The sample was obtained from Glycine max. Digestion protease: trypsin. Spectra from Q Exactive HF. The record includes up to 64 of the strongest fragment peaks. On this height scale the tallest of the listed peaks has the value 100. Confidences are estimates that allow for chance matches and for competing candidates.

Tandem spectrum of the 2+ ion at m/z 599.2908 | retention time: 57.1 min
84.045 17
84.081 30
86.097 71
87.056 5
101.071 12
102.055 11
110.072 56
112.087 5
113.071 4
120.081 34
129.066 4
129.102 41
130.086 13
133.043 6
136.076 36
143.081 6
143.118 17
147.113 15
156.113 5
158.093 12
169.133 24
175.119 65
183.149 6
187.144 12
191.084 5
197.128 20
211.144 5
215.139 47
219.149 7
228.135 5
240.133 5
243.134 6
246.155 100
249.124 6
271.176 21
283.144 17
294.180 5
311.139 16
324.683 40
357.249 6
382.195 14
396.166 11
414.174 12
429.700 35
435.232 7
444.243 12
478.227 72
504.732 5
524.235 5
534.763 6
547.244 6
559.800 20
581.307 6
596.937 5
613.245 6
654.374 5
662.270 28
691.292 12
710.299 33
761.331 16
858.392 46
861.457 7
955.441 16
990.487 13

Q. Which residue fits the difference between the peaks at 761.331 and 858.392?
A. The separation is 97.061, consistent with proline (P) at residue mass 97.053.

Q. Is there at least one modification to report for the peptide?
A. None to report.

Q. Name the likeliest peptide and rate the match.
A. ELPPVDDADAR
Assignment confidence: 0.99
Other contenders: nothing close

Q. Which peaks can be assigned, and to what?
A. 84.045 = Imm-E-H2O | 86.097 = Imm-L/I | 102.055 = a1 | 112.087 = Imm-R-NH3 | 158.093 = y1-NH3 | 169.133 = internal-PV-CO | 175.119 = y1 | 183.149 = internal-LP-CO | 197.128 = internal-PV | 211.144 = internal-LP | 215.139 = a2 | 243.134 = b2 | 246.155 = y2 | 294.180 = internal-PPV | 429.700 = y8(2+) | 478.227 = y9(2+) | 524.235 = internal-PPVDD | 534.763 = y10(2+) | 547.244 = y5 | 613.245 = internal-PVDDAD | 662.270 = y6 | 761.331 = y7 | 858.392 = y8 | 955.441 = y9

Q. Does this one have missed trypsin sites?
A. No missed sites.

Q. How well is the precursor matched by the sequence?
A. Theory gives m/z 599.2909; the error is then -0.2 ppm.